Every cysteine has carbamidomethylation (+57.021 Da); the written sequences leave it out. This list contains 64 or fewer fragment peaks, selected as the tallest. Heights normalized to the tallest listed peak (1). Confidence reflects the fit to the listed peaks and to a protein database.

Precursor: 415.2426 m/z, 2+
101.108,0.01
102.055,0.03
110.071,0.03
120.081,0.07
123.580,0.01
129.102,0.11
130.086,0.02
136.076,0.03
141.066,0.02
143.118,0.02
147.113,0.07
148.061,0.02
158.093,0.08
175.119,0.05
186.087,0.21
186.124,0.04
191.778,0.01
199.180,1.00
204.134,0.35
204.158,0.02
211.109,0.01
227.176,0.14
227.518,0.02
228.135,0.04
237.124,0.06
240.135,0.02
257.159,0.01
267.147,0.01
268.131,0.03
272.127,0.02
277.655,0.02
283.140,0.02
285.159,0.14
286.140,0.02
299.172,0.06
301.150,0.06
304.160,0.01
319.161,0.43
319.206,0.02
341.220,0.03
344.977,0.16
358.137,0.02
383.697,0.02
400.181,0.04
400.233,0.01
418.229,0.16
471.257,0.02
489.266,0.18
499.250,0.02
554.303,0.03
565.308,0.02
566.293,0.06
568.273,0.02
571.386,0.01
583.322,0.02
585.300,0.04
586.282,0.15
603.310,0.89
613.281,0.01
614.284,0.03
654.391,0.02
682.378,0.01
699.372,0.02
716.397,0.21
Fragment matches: {"y1": 147.113, "y2": 204.134, "y3": 319.161, "y4": 418.229, "y5": 489.266, "y6": 603.310, "y7": 716.397, "b2": 227.176, "b3": 341.220, "y1-H2O": 129.102, "y1-NH3": 130.086, "y2-H2O": 186.124, "y3-H2O": 301.150, "y5-H2O": 471.257, "y6-H2O": 585.300, "y6-NH3": 586.282, "y7-NH3": 699.372, "a2": 199.180, "internal-NA-CO": 158.093, "internal-NA": 186.087, "internal-IN": 228.135, "internal-AVD": 286.140, "internal-INA": 299.172, "internal-NAVD": 400.181, "Imm-K": 101.108}
Top candidate: LINAVDGK
Assignment confidence: firm, 99%
Modifications: none; Formula: C36H64N10O12; Calculated mass: 828.4705 Da; Explained intensity: 79%; Backbone bonds with an ion: 7 of 7; Species: Saccharomyces cerevisiae; Precursor neutral mass: 828.471 Da

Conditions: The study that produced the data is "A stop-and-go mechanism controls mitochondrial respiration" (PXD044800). The analysed material came from Saccharomyces cerevisiae. Mitochondria solubilised in digitonin for blue-native PAGE slices, or in Laemmli buffer for SDS-PAGE sections; in-gel tryptic digestion; nano-LC C18 reversed phase; Orbitrap Exploris 480, positive mode, data-dependent HCD MS/MS, label-free. Digestion protease: trypsin. Measurements were performed with Orbitrap Exploris 480 as the instrument.